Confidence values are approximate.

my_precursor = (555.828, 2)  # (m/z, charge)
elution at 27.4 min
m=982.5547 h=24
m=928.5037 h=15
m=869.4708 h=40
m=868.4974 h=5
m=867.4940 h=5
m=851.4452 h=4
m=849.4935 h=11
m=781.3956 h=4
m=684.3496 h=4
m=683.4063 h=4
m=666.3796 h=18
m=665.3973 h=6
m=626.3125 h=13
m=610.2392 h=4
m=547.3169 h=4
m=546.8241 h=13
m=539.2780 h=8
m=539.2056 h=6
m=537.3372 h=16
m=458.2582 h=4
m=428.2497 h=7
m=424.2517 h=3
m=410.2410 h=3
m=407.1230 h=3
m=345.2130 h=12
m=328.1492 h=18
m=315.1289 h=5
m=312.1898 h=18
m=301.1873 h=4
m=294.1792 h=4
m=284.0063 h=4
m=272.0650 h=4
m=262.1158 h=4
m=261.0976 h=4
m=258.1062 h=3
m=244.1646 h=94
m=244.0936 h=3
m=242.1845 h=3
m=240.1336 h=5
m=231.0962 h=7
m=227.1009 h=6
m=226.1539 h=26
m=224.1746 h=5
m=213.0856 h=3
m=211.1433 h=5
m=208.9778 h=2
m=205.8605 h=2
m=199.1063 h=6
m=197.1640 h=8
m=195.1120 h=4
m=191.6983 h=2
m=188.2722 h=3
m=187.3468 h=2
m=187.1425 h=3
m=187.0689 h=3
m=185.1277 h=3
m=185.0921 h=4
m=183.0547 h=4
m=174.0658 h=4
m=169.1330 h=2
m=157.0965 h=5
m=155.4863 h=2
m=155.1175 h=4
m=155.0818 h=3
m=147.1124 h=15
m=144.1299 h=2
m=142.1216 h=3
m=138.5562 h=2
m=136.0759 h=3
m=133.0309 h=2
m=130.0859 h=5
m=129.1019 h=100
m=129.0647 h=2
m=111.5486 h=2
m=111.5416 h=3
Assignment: KLADQPLTPK
Confidence: 99%
Modified residues: none
Theoretical neutral mass: 1109.6445 Da
Explained intensity: 69%
Cleavages seen: 6 of 9
Protein: Ubiquitin-like protein 7 (UBL7, Q96S82)
Protein positions: 11-20
Taxon: Homo sapiens
Order not fixed by the main ion series: A3-D4, Q5-L7
Peak annotations: y1-H2O = 129.1019; y1-NH3 = 130.0859; y1 = 147.1124; int LA = 185.1277; int AD = 187.0689; int TP = 199.1063; int PL = 211.1433; b2-H2O = 224.1746; y2-H2O = 226.1539; b2 = 242.1845; int DQ = 244.0936; y2 = 244.1646; int PLT-H2O = 294.1792; int PLT = 312.1898; int ADQ = 315.1289; y3 = 345.2130; b4-H2O = 410.2410; b4 = 428.2497; y5-H2O = 537.3372; b5-NH3 = 539.2780; precursor-H2O(2+) = 546.8241; precursor-NH3(2+) = 547.3169; y6-H2O = 665.3973; y6-NH3 = 666.3796; y6 = 683.4063; b8 = 867.4940; b8 isotope = 868.4974; y8 = 869.4708; y9 = 982.5547

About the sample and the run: The biological source of the sample is Homo sapiens. MS2 fragmentation method: HCD.